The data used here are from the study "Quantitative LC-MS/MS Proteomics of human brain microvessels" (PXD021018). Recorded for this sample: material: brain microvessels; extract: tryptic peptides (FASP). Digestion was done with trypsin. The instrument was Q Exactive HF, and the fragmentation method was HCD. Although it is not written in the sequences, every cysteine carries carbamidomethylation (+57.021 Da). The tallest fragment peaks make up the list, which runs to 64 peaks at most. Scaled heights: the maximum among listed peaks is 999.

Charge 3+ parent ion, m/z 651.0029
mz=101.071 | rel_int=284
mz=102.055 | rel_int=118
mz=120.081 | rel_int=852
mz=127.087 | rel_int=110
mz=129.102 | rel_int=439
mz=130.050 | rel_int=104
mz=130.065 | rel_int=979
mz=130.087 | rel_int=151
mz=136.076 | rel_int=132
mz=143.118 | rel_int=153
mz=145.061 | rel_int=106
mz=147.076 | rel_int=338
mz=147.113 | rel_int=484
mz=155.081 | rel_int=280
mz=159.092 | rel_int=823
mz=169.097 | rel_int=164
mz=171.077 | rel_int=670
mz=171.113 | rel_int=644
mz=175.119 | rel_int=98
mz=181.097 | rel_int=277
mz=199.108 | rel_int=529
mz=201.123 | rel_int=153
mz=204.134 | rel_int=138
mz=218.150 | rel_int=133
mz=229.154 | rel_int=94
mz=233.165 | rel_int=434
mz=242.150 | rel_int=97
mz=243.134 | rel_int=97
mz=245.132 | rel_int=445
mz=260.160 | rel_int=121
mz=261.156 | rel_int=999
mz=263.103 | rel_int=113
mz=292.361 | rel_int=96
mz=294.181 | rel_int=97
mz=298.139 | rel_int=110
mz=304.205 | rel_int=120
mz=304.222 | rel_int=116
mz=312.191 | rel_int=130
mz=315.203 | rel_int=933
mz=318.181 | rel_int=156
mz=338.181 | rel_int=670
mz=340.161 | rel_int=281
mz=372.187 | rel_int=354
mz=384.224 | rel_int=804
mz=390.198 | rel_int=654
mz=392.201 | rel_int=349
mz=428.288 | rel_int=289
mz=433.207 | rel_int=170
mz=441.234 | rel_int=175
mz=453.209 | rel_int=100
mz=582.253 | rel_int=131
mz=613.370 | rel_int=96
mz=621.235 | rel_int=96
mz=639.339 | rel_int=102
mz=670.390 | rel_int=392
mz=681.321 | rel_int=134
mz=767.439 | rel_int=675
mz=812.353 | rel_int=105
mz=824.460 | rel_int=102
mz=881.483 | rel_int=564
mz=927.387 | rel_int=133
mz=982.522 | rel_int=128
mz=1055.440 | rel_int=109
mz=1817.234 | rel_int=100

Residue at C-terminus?
Lysine, symbol K.

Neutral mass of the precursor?
Result 1949.987 Da; calc: (m/z − 1.00728) × 3.

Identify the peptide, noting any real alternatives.
GSPTPTLEWTGGPGGQLPAK - high, 99%

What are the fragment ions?
101.071 immonium Q
102.055 immonium E
129.102 y1-H2O
130.087 y1-NH3
145.061 b2
147.113 y1
159.092 immonium W
201.123 y2-NH3
218.150 y2
294.181 internal-PTL-H2O
312.191 internal-PTL
315.203 y3
340.161 internal-PGGQ
384.224 y8(2+)
428.288 y4
441.234 internal-PTLE
613.370 y6
639.339 internal-PTPTLE
670.390 y7
767.439 y8
824.460 y9
881.483 y10
982.522 y11